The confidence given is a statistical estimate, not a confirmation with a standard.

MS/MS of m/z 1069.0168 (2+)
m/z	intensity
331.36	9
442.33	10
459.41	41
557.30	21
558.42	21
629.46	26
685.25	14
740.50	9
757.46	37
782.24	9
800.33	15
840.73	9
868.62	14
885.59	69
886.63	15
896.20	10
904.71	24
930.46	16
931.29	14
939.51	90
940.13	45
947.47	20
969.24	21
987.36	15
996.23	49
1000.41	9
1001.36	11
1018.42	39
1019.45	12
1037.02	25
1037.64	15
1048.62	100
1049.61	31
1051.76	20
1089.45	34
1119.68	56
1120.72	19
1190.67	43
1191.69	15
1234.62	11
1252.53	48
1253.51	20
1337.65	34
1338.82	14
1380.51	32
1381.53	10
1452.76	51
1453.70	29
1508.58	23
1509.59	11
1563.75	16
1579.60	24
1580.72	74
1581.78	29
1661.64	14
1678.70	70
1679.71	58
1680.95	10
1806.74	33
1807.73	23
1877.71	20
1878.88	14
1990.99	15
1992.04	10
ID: AEEQVQDM(+15.99)AAYQQAVQALK
Certainty: 99%
Backbone bonds with an ion: 17 of 18 | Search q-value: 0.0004 | Source protein: DUF4251 domain-containing protein (BatF92_14120, A0A0P0FC02) | Organism: Bacteroides thetaiotaomicron | Neutral mass: 2136.019 Da
Peak labels:
331.36 → y3
442.33 → y4-NH3
459.41 → y4
557.30 → b5
558.42 → y5
629.46 → y6
685.25 → b6
740.50 → y7-NH3
757.46 → y7
782.24 → b7-H2O
800.33 → b7
840.73 → y15++
885.59 → y8
886.63 → y8 isotope
904.71 → y16++
930.46 → b8-NH3
947.47 → b8
969.24 → y17++
1000.41 → b9-H2O
1001.36 → b9-NH3
1018.42 → b9
1019.45 → b9 isotope
1048.62 → y9
1049.61 → y9 isotope
1089.45 → b10
1119.68 → y10
1120.72 → y10 isotope
1190.67 → y11
1191.69 → y11 isotope
1252.53 → b11
1253.51 → b11 isotope
1337.65 → y12
1338.82 → y12 isotope
1380.51 → b12
1381.53 → b12 isotope
1452.76 → y13
1453.70 → y13 isotope
1508.58 → b13
1509.59 → b13 isotope
1563.75 → y14-NH3
1579.60 → b14
1580.72 → y14
1581.78 → y14 isotope
1661.64 → b15-NH3
1678.70 → b15
1806.74 → b16
1807.73 → b16 isotope
1877.71 → b17
1878.88 → b17 isotope
1990.99 → b18
1992.04 → b18 isotope

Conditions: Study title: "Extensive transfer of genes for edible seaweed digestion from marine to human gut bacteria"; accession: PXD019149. The biological material was derived from Bacteroides thetaiotaomicron. Bacteroides thetaiotaomicron strain 3731 was grown on seaweed-derived carrageenan or galactose as the sole carbon source, in triplicate. Soluble, secreted and membrane proteomes were enriched and analysed by LC-MS/MS to find proteins used in seaweed polysaccharide degradation. Recorded for this sample: strain: 3731. Digestion of the proteins employed trypsin. Spectra were recorded on LTQ Orbitrap Classic using CID fragmentation. Low-resolution MS/MS; allow 0.5 m/z on fragment masses.